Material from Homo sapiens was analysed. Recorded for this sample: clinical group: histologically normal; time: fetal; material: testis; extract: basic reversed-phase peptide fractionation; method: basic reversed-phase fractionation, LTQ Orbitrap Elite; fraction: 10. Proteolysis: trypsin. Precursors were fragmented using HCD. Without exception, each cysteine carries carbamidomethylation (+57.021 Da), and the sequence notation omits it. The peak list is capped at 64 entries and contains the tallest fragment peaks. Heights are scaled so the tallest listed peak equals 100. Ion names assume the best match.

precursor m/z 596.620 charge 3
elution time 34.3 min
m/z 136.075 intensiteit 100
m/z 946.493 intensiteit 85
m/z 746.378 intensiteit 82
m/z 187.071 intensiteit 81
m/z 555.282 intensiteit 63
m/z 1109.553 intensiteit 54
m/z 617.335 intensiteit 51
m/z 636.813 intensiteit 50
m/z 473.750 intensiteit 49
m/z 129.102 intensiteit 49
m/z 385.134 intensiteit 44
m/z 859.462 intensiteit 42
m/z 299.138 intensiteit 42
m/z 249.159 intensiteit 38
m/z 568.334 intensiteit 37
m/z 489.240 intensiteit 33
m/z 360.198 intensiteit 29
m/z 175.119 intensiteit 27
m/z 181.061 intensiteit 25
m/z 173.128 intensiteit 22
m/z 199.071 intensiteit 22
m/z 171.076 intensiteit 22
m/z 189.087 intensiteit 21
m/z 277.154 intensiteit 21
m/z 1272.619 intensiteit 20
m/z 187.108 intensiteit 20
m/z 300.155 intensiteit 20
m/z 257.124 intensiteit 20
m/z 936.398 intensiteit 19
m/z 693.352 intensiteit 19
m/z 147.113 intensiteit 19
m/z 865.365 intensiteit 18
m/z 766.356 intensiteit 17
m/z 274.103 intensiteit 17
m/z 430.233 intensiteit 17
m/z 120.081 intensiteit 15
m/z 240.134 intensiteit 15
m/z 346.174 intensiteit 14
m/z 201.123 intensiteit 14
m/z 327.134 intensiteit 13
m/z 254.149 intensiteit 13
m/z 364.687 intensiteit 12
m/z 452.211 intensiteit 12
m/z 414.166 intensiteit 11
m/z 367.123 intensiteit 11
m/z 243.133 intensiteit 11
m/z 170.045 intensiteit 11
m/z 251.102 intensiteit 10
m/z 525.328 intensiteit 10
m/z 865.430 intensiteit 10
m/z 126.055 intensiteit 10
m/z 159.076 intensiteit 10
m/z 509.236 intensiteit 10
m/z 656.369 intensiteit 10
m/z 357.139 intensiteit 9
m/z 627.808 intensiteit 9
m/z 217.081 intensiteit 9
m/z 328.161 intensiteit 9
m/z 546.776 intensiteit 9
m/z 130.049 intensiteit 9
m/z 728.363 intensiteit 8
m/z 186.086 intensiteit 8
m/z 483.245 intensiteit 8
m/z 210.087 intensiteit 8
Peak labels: 136.075 (immonium Y), 159.076 (int GE-CO), 173.128 (int SI-CO), 175.119 (y1), 186.086 (int GQ), 187.071 (int GE), 189.087 (a2), 199.071 (b2-H2O), 201.123 (int SI), 217.081 (b2), 243.133 (int EL), 249.159 (int LY-CO), 251.102 (int YS), 274.103 (b3), 277.154 (int LY), 299.138 (int YY-CO), 300.155 (int GEL), 327.134 (int YY), 360.198 (y3), 364.687 (y6-H2O²⁺), 385.134 (b4-H2O), 414.166 (int YYS), 430.233 (y7²⁺), 473.750 (y8²⁺), 489.240 (y4), 555.282 (y9²⁺), 617.335 (y5), 627.808 (y10-H2O²⁺), 636.813 (y10²⁺), 693.352 (y11²⁺), 728.363 (y6-H2O), 746.378 (y6), 859.462 (y7), 946.493 (y8), 1109.553 (y9), 1272.619 (y10)
Top candidate: ESGELYYSIEKEGQR (99%)
Elemental formula: C77H118N20O29
Monoisotopic mass: 1786.8374 Da
Organism: Homo sapiens